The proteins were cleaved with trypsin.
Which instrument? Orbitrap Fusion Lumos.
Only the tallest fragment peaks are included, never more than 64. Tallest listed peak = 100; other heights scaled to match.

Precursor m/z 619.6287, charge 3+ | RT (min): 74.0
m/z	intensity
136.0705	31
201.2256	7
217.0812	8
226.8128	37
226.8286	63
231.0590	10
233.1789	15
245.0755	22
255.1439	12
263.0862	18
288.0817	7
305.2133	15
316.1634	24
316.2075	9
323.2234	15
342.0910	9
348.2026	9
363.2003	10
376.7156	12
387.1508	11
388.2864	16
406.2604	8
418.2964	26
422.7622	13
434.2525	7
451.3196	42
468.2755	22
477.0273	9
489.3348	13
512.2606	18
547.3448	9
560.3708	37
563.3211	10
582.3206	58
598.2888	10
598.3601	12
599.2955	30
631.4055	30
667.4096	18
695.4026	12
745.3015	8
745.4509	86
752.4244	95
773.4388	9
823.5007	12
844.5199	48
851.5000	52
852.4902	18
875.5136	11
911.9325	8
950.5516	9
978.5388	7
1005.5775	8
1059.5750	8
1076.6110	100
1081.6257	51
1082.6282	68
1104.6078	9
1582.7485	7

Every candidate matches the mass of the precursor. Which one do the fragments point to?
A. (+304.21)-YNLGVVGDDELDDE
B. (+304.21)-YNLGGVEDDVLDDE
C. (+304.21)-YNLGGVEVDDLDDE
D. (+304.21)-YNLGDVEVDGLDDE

The answer is (+304.21)-YNLGVVGDDELDDE, option A.

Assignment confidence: very strong
Annotated peaks:
245.0755,y2-18
263.0862,y2
288.0817,int. GDD
305.2133,whole tag
387.1508,int. VGDD
468.2755,b1
582.3206,b2
667.4096,a3
695.4026,b3
752.4244,b4
823.5007,a5
851.5000,b5
950.5516,b6
1104.6078,b8-18